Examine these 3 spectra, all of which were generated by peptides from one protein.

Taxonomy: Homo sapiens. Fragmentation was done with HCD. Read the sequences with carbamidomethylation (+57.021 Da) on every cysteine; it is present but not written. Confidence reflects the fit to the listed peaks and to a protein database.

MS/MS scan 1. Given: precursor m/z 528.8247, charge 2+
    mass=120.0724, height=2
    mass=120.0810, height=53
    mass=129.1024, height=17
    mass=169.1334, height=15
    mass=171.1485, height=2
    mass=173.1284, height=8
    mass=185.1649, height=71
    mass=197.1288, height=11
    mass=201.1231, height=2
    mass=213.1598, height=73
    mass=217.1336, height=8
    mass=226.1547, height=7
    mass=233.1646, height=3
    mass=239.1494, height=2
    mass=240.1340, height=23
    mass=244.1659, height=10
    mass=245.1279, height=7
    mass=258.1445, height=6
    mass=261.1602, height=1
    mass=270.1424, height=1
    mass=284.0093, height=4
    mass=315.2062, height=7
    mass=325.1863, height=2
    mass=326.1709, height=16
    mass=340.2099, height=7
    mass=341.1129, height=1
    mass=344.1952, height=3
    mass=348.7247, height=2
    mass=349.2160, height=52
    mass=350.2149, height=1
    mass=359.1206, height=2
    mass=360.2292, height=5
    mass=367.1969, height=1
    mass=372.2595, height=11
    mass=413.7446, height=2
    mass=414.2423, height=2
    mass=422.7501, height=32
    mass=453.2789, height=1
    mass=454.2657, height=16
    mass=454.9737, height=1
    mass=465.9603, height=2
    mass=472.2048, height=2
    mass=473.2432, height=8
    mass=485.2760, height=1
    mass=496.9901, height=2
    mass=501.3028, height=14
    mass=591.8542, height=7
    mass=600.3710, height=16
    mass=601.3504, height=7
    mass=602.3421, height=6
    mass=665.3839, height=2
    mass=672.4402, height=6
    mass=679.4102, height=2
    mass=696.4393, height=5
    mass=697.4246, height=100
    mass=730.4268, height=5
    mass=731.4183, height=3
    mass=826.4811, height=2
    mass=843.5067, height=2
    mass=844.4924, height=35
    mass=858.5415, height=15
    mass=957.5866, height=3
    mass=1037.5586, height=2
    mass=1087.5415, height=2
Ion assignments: 244.1659 [y(2)]; 372.2595 [y(3)]; 501.3028 [y(4)]; 600.3710 [y(5)]; 697.4246 [y(6)]; 349.2160 [y(6)++]; 844.4924 [y(7)]; 422.7501 [y(7)++]; 213.1598 [b(2)]; 360.2292 [b(3)]; 129.1024 [y(1)-H2O]; 226.1547 [y(2)-H2O]; 185.1649 [a(2)]; 169.1334 [int. PV-CO]; 197.1288 [int. PV]; 217.1336 [int. FP-CO]; 233.1646 [int. LF-CO]; 245.1279 [int. FP]; 258.1445 [int. Q[+0.9840]K]; 261.1602 [int. LF]; 326.1709 [int. PVQ[+0.9840]]; 344.1952 [int. FPV]; 454.2657 [int. PVQ[+0.9840]K]; 473.2432 [int. FPVQ[+0.9840]]; 120.0810 [Imm-F]
Proposed peptide: VLFPVQ[+0.9840]KPK
Match probability: 90%

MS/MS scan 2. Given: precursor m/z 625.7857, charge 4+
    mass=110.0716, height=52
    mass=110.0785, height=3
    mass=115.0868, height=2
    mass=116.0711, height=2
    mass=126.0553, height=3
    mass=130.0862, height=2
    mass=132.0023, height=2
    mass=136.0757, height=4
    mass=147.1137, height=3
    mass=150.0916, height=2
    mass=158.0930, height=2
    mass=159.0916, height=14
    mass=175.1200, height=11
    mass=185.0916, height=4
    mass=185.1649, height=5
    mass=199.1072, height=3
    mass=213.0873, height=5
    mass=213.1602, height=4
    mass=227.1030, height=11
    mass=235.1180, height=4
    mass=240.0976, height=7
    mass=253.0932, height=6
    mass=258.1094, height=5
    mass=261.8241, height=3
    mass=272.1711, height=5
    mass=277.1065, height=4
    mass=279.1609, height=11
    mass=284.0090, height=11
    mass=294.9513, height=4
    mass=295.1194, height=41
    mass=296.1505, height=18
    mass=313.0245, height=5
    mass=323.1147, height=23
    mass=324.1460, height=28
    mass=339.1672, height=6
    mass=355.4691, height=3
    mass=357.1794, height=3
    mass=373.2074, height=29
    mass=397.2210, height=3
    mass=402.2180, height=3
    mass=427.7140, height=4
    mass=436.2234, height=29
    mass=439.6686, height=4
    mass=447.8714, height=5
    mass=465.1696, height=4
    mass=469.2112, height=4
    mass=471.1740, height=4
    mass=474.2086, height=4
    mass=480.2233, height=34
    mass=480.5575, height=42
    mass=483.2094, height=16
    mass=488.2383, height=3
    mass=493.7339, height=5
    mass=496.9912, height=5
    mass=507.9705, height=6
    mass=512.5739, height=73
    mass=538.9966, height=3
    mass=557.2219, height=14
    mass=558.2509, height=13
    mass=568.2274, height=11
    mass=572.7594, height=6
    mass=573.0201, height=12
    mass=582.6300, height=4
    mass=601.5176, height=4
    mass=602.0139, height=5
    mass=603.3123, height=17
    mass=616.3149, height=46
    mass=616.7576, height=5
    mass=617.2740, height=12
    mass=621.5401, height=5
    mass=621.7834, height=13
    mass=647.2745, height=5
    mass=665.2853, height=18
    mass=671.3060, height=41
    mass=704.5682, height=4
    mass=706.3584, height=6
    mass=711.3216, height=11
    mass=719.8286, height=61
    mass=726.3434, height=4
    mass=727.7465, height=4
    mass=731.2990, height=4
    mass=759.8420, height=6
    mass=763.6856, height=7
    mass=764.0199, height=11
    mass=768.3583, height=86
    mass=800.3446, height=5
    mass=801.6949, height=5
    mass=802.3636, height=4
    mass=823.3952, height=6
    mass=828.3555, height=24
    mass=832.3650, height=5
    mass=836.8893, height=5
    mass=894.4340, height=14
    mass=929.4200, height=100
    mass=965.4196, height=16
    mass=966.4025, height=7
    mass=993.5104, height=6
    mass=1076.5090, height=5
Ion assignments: 175.1200 [y(1)]; 272.1711 [y(2)]; 279.1609 [y(4)++]; 436.2234 [y(7)++]; 493.7339 [y(8)++]; 558.2509 [y(9)++]; 671.3060 [y(11)++]; 447.8714 [y(11)+++]; 719.8286 [y(12)++]; 480.2233 [y(12)+++]; 768.3583 [y(13)++]; 512.5739 [y(13)+++]; 836.8893 [y(14)++]; 572.7594 [y(19)++++]; 801.6949 [y(20)+++]; 601.5176 [y(20)++++]; 213.0873 [b(2)]; 465.1696 [b(4)]; 665.2853 [b(6)]; 828.3555 [b(7)]; 965.4196 [b(8)]; 483.2094 [b(8)++]; 158.0930 [y(1)-NH3]; 726.3434 [y(6)-NH3]; 427.7140 [y(7)-NH3++]; 711.3216 [y(12)-NH3++]; 759.8420 [y(13)-NH3++]; 647.2745 [b(6)-H2O]; 324.1460 [b(6)-H2O++]; 474.2086 [b(8)-H2O++]; 185.0916 [a(2)]; 199.1072 [int. PE-CO]; 227.1030 [int. PE]; 235.1180 [int. HP]; 253.0932 [int. DH]; 471.1740 [int. PEED]; 568.2274 [int. PPEED]; 110.0716 [Imm-H]; 136.0757 [Imm-Y]; 480.5575 [y(12)+++ 13C]
Proposed peptide: PDHDSLYHPPPEEDQGEERPR
Match probability: 99%

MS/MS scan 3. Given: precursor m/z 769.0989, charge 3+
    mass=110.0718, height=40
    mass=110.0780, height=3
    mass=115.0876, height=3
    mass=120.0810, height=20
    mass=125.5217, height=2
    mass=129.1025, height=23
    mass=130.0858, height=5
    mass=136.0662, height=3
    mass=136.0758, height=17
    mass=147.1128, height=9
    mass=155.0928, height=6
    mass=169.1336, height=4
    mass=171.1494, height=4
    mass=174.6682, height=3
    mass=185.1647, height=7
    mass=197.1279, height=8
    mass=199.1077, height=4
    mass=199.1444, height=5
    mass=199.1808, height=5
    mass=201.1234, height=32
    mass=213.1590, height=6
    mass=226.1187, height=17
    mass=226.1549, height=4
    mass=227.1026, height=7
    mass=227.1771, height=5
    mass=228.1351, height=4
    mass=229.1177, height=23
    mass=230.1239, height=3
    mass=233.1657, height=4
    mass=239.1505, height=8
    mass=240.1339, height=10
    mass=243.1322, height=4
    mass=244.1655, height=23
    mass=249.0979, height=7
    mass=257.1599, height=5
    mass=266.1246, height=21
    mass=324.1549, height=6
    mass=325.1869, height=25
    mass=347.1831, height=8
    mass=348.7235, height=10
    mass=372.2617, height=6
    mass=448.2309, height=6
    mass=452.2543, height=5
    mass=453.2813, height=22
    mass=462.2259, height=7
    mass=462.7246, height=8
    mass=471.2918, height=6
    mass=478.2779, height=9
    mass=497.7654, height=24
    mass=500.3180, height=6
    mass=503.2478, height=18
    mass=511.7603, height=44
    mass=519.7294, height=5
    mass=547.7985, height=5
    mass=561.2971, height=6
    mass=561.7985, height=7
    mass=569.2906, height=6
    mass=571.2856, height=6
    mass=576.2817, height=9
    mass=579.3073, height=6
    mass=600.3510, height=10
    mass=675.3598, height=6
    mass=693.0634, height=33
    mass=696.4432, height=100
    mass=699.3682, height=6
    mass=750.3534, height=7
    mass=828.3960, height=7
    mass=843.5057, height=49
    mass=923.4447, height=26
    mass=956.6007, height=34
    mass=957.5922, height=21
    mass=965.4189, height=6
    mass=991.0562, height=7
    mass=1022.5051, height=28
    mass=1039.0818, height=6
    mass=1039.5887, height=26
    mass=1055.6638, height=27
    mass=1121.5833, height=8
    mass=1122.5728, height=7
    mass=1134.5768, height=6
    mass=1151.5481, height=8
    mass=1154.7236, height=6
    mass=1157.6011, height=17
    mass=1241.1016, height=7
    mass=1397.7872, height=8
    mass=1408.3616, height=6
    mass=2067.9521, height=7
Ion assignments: 147.1128 [y(1)]; 244.1655 [y(2)]; 372.2617 [y(3)]; 500.3180 [y(4)]; 696.4432 [y(6)]; 348.7235 [y(6)++]; 843.5057 [y(7)]; 956.6007 [y(8)]; 1055.6638 [y(9)]; 1154.7236 [y(10)]; 1039.0818 [y(18)++]; 693.0634 [y(18)+++]; 229.1177 [b(2)]; 1151.5481 [b(10)]; 576.2817 [b(10)++]; 675.3598 [b(12)++]; 129.1025 [y(1)-H2O]; 130.0858 [y(1)-NH3]; 226.1549 [y(2)-H2O]; 201.1234 [a(2)]; 324.1549 [int. EPP]; 325.1869 [int. PVQ]; 453.2813 [int. PVQK]; 120.0810 [Imm-F]
Proposed peptide: VEPPEKDDQLVVLFPVQKPK
Match probability: 98%

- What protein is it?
  Proline-rich acidic protein 1 (PRAP1, Q96NZ9).

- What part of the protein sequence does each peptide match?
  VEPPEKDDQLVVLFPVQKPK (50-69), VLFPVQKPK (61-69), PDHDSLYHPPPEEDQGEERPR (107-127).

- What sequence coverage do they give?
  27% coverage, from 41 of 151 residues.